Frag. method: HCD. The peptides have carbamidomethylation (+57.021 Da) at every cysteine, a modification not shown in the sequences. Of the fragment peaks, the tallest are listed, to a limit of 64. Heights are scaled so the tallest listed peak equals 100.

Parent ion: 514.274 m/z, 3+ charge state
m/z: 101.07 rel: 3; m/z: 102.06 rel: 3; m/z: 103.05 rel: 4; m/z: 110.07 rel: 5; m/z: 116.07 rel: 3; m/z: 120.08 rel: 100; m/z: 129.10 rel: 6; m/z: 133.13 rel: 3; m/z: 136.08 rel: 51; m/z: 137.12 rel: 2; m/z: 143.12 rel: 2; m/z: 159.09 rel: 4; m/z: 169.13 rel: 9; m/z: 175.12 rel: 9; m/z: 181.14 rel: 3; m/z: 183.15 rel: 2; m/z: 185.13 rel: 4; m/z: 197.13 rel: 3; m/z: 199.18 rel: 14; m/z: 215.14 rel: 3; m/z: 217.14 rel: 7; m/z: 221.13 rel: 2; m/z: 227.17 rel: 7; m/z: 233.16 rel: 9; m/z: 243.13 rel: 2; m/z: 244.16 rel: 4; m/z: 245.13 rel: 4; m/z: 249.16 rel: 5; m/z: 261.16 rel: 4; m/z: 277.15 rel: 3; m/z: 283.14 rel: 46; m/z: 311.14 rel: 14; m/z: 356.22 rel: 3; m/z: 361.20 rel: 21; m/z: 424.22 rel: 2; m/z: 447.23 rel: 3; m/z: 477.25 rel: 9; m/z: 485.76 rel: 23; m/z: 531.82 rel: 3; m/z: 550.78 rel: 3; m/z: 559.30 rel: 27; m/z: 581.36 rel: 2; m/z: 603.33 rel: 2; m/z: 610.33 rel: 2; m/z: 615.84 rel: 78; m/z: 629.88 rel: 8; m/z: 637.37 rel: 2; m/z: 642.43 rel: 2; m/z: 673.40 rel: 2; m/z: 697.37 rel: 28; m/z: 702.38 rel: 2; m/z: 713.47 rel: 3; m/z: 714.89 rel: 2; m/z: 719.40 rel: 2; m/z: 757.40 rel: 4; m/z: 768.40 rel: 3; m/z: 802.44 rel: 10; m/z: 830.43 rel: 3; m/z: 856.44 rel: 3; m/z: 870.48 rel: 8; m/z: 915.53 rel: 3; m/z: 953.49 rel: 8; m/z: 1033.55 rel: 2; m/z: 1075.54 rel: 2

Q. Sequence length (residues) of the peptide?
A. Residues: 11.

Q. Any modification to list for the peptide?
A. None.

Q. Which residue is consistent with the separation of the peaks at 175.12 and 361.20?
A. The gap amounts to 186.08; the matching residue is tryptophan (W) at residue mass 186.08.

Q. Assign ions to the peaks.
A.
y1 +R: 175.12
y2 +W: 361.20
y4 +LE: 603.33
y7++ +PNR: 485.76
y8++ +F: 559.30
y9++ +L: 615.84
y10++ +Y: 697.37
b2 +FY: 311.14
b3 +L: 424.22
y6-NH3: 856.44
y7-NH3: 953.49
y7-NH3++: 477.25
y8-NH3++: 550.78
a2: 283.14
internal-LE-CO: 215.14
internal-LF-CO: 233.16
internal-LE: 243.13
internal-YL-CO: 249.16
internal-LF: 261.16
internal-YL: 277.15
internal-PNRLE: 610.33
imm. E: 102.06
imm. F: 120.08
imm. Y: 136.08
imm. W: 159.09

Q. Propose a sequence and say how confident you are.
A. FYLFPNRLEWR
Probability correct: 99%

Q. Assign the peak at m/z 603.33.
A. Peak at m/z 603.33, assigned y4: the last 4 residues (LEWR), charge 1+.

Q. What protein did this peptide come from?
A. Beta-adrenergic receptor kinase 1 (GRK2, P25098), residues 581 to 591; the same sequence is also encoded elsewhere (other genes: 1).

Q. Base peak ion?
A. The ion imm. F gives the peak at m/z 120.08; it corresponds to the immonium ion of phenylalanine.

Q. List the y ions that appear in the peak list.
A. y1, y2, y4, y7, y8, y9 and y10.